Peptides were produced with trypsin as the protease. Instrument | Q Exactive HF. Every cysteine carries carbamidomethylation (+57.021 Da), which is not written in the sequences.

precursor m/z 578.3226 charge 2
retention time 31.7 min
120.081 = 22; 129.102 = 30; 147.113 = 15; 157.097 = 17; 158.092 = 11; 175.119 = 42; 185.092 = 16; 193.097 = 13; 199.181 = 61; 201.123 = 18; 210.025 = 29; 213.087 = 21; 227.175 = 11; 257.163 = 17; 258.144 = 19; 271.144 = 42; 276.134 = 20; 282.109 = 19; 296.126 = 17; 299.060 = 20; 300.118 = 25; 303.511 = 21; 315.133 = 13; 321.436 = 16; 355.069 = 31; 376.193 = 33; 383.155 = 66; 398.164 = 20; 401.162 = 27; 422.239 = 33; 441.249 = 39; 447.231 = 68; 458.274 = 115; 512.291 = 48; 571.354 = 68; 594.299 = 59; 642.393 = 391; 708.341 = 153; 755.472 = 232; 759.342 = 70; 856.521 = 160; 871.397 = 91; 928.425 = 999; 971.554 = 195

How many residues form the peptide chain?
A total of 11 residues.

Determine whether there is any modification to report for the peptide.
None.

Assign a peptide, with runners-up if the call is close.
SPDTIAIPSVR
Confidence in the match: 0.99

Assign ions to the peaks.
y1	175.119
y4	458.274
y5	571.354
y6	642.393
y7	755.472
y8	856.521
y9	971.554
b2	185.092
b3	300.118
b4	401.162
y1-NH3	158.092
y2-NH3	257.163
y4-NH3	441.249
b3-H2O	282.109
b4-H2O	383.155
a2	157.097
int. PD	213.087

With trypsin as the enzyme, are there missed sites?
Count: 0.